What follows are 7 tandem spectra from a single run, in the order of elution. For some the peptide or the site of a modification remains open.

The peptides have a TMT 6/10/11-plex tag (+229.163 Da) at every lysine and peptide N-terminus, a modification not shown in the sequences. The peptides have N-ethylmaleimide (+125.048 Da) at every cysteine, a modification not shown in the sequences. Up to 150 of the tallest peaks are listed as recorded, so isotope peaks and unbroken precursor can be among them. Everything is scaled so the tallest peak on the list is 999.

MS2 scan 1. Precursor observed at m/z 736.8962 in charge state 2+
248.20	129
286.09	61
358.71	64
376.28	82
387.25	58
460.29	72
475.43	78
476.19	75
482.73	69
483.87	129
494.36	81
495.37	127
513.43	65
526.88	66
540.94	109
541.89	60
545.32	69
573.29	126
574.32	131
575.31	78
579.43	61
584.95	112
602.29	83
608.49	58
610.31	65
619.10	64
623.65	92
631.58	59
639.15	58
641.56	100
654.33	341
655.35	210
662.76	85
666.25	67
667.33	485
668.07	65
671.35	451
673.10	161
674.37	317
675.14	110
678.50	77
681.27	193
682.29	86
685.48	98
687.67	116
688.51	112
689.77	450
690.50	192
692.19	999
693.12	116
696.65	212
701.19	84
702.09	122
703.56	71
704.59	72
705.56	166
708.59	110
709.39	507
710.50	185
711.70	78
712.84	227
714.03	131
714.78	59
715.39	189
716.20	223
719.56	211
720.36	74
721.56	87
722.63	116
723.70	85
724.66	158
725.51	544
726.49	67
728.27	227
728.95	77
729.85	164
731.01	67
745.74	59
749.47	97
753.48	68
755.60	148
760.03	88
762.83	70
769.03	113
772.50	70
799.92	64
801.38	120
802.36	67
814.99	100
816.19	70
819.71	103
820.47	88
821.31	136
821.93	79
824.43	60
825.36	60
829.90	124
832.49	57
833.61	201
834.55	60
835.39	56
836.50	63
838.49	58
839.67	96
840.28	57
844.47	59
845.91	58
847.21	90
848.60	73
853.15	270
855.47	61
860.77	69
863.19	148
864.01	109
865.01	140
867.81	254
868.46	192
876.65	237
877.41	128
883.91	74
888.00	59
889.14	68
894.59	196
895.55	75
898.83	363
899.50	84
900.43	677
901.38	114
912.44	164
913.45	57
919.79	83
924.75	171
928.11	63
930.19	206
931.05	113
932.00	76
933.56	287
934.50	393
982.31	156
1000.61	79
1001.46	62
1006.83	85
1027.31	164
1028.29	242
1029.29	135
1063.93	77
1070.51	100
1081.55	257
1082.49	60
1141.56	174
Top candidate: TNPDAATQNRR
Estimated confidence: tentative
Fragment ions:
573.29	y4
639.15	b4-H2O
674.37	y5
900.43	b7
901.38	b7 isotope
1028.29	y9 or b8

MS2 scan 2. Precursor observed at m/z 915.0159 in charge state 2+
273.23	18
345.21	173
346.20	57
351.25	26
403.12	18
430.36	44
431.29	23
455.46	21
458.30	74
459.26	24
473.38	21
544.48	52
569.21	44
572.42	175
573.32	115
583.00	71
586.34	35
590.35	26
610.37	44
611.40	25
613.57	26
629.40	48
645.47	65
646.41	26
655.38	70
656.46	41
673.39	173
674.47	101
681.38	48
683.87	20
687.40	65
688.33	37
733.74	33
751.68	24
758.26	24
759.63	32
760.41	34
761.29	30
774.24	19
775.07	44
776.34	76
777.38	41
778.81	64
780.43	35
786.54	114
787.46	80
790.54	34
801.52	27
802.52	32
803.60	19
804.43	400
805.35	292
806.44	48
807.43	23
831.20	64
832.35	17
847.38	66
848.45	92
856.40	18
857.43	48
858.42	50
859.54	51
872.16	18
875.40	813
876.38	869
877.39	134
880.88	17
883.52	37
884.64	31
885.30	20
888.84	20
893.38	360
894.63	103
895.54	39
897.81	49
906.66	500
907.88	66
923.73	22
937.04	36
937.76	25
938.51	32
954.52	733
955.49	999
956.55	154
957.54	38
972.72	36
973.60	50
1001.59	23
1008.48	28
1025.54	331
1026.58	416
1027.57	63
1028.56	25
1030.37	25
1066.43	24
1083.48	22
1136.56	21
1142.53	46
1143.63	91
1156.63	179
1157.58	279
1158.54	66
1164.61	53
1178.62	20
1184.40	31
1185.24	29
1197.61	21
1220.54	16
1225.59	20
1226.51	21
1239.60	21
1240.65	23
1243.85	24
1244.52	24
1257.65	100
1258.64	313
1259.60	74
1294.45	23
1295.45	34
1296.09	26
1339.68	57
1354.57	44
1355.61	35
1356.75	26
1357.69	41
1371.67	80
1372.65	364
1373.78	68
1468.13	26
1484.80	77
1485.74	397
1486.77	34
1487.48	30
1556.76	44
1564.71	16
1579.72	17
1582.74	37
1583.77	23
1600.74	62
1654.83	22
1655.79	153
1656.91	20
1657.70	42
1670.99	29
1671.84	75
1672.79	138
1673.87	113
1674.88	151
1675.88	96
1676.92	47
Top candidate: DLNTMAPGLTIQAVR
Estimated confidence: firm
Theoretical neutral mass: 1828.0080 Da; Intensity explained: 37%
Fragment ions:
345.21	b1 or y3
430.36	a2
458.30	b2
459.26	b2 isotope
473.38	y4
572.42	b3
586.34	y5
655.38	b4-H2O
673.39	b4
687.40	y6
688.33	y6 isotope
776.34	a5
804.43	b5
847.38	a6
858.42	b6-NH3
875.40	b6
954.52	y9
955.49	b7-NH3
956.55	b7-NH3 isotope
1025.54	y10
1142.53	b9
1156.63	y11
1225.59	b10-H2O
1240.65	y12-NH3
1257.65	y12
1339.68	b11-NH3
1356.75	b11
1371.67	y13
1654.83	b14

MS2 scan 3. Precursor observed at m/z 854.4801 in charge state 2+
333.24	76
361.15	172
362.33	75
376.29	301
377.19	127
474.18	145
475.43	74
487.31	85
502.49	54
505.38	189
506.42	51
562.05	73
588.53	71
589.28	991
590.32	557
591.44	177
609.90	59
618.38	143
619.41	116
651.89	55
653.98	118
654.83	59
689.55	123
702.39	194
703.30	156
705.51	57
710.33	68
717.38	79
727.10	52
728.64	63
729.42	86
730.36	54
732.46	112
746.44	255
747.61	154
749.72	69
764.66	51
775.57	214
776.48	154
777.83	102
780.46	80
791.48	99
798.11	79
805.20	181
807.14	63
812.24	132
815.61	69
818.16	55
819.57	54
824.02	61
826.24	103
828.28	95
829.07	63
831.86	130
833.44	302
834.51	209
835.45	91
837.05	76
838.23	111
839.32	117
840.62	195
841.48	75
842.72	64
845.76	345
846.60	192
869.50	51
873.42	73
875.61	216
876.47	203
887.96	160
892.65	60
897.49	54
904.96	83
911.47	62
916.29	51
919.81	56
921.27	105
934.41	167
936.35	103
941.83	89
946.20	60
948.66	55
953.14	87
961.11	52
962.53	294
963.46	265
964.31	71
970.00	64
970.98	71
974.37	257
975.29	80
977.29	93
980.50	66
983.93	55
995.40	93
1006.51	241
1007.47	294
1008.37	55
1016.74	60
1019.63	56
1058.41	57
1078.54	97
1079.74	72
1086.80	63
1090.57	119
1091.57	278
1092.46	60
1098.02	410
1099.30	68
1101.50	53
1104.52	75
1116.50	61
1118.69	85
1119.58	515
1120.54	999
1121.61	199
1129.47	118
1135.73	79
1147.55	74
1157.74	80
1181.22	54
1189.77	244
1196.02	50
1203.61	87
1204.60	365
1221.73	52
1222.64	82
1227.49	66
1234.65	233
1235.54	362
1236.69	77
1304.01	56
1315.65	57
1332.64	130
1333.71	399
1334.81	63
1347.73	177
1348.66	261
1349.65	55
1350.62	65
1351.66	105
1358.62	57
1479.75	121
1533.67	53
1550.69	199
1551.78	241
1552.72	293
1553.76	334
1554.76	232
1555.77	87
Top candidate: MIDLMEQLEK
Estimated confidence: firm
Theoretical neutral mass: 1706.9353 Da; Intensity explained: 27%
Fragment ions:
333.24	a1
361.15	b1
376.29	y1
474.18	b2
487.31	y2-H2O
505.38	y2
506.42	y2 isotope
589.28	b3
618.38	y3
702.39	b4
729.42	y4-NH3
746.44	y4
747.61	y4 isotope
833.44	b5
834.51	b5 isotope
845.76	parent-H2O++
875.61	y5
962.53	b6
1006.51	y6
1090.57	b7
1119.58	y7
1203.61	b8
1234.65	y8
1315.65	b9-NH3
1332.64	b9
1347.73	y9

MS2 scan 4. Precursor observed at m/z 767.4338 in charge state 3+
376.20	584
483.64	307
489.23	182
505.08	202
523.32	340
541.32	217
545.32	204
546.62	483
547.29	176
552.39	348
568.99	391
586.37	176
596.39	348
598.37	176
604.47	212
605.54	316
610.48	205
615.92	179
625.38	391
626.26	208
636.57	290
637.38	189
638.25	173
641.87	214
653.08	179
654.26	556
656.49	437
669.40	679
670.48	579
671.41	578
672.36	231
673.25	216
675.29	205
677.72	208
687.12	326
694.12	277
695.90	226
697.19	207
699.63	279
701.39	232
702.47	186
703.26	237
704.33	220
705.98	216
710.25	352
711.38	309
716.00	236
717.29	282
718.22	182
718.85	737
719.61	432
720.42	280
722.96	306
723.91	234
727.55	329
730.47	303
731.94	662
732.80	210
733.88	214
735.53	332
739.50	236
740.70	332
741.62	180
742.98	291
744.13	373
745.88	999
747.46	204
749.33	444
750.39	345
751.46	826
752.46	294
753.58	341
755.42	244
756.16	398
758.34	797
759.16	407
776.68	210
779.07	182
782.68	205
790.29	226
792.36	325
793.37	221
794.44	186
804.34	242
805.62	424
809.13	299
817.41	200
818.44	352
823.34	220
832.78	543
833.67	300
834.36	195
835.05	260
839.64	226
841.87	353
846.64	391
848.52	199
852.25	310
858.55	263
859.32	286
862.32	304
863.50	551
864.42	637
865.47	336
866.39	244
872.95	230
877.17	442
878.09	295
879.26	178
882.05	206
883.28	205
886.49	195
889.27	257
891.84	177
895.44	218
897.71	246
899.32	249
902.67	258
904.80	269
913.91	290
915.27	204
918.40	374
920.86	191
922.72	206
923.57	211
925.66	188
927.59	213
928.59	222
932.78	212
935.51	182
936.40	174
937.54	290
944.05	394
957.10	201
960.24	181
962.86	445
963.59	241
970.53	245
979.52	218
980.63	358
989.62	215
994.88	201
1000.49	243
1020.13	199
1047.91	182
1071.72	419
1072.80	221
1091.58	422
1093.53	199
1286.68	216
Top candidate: IPTPLNTSGVQVICM(ox)K
Estimated confidence: good
Theoretical neutral mass: 2299.2686 Da; Intensity explained: 13%
Fragment ions:
376.20	y1
523.32	y2
541.32	b3
605.54	b10++
669.40	b11++
718.85	b12++ or y10++
751.46	b5 or y3
848.52	b6-NH3
864.42	y4
962.86	b15++
963.59	y5
979.52	y15++
1091.58	y6

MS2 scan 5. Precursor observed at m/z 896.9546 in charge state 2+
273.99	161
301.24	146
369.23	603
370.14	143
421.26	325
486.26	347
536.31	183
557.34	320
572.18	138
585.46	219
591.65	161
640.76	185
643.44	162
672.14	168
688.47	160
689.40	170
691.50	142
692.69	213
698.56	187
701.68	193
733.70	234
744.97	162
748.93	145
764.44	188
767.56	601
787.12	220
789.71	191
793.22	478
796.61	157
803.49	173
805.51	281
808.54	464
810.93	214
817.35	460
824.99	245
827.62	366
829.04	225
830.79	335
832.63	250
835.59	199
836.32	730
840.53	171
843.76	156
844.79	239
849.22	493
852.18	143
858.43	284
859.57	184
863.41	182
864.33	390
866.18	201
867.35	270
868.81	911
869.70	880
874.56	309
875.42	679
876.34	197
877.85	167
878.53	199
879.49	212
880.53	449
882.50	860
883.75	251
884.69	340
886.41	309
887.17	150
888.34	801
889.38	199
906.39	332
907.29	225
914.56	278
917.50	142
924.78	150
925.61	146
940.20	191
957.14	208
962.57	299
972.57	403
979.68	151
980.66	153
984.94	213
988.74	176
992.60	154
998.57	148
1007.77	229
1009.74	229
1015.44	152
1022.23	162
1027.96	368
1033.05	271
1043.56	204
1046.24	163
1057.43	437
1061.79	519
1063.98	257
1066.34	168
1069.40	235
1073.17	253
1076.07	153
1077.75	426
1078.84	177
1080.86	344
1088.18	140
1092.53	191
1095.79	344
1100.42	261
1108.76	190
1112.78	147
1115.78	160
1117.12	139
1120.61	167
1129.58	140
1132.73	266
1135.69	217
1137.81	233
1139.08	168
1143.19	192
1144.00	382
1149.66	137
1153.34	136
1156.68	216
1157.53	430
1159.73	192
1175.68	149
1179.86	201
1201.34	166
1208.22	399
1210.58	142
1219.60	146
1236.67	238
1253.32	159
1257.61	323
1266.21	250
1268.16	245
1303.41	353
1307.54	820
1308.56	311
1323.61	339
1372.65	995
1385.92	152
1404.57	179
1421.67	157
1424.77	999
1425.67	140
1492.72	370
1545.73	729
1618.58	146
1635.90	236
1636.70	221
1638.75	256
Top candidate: AANPGCFLEDFVR
Estimated confidence: good
Theoretical neutral mass: 1791.8817 Da; Intensity explained: 13%
Fragment ions:
273.99	y2
301.24	b1
421.26	y3
486.26	b3
536.31	y4
888.34	parent-H2O++
1015.44	b7
1210.58	y9
1257.61	b9
1307.54	y10
1308.56	y10 isotope
1372.65	b10
1421.67	y11
1492.72	y12

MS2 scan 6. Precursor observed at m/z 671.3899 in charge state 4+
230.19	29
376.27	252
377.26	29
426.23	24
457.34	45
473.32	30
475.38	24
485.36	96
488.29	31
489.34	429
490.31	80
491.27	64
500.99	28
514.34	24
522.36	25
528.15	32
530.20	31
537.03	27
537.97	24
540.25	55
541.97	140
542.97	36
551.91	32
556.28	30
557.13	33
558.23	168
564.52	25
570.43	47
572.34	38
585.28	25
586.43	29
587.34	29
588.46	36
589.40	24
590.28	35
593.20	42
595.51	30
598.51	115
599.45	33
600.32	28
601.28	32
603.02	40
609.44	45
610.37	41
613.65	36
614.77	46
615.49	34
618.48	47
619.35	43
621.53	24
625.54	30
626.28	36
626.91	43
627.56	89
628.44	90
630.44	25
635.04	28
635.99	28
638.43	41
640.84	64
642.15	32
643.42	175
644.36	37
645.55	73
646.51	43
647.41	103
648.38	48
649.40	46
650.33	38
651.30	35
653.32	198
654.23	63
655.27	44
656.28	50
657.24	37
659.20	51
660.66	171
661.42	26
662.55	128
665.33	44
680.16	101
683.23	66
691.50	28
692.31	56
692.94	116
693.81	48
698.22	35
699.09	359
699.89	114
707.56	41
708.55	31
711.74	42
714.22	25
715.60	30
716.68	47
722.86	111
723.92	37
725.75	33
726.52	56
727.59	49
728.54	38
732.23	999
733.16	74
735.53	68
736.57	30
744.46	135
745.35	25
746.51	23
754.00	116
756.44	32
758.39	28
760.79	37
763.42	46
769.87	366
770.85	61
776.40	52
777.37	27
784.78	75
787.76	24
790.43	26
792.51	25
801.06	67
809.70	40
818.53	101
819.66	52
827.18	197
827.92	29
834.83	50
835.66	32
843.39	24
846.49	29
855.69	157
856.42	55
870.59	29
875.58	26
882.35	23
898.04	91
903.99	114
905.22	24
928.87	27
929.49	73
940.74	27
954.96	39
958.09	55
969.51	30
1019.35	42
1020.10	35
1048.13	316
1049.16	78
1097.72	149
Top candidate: ADIPLMVIIGEQERNEGVIK
Estimated confidence: firm
Theoretical neutral mass: 2681.5192 Da; Intensity explained: 19%
Fragment ions:
376.27	y1
377.26	y1 isotope
485.36	b7++
489.34	y2
490.31	y2 isotope
541.97	b8++
588.46	y3
598.51	b9++ or a4
626.28	b4
628.44	y4-NH3
744.46	y11++
898.04	b14++ or y14-H2O++
969.51	b7
1048.13	b17++
1097.72	b18++

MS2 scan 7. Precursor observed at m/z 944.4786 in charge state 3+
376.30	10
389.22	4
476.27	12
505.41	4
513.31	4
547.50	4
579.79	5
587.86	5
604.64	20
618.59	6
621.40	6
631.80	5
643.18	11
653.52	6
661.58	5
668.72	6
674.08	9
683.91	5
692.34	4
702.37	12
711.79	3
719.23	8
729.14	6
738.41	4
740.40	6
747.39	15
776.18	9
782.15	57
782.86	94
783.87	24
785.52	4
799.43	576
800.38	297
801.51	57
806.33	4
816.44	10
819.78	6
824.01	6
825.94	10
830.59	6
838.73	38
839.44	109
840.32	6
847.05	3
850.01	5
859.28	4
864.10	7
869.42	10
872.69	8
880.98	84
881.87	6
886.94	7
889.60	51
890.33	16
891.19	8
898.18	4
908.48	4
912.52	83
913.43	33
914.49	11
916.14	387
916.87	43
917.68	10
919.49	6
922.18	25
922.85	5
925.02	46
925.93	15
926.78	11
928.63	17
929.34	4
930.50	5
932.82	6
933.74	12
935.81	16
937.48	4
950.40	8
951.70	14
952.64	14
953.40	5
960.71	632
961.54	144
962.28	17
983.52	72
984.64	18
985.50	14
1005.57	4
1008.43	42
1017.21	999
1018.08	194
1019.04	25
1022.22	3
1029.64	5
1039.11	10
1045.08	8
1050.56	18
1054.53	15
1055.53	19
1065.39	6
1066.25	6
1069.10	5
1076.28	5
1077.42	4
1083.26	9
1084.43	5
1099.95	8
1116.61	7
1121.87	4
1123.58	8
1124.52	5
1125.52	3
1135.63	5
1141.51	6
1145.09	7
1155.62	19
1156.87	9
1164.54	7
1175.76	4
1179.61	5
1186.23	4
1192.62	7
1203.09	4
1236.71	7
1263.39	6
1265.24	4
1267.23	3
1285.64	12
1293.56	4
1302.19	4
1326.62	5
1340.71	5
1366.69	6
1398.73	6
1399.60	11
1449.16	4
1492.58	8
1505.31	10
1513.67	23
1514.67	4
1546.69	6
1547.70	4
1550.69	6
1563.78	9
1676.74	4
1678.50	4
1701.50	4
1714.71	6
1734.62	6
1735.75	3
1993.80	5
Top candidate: VNCSDNEFTQALTAAIPPESLTR
Estimated confidence: good
Theoretical neutral mass: 2830.4010 Da; Intensity explained: 65%
Fragment ions:
782.15	b11++
799.43	y7
800.38	y7 isotope
838.73	b12++
889.60	b13++
912.52	y8
913.43	y8 isotope
916.14	b14-H2O++
925.02	b14++
960.71	b15++
983.52	y9
984.64	y9 isotope
1017.21	b16++

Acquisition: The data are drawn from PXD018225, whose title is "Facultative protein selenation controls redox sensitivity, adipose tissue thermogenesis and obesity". Derived from Mus musculus. The digesting enzyme was trypsin. For these measurements the instrument was LTQ Orbitrap Velos and fragmentation was done by CID. Low-resolution MS/MS; allow 0.5 m/z on fragment masses.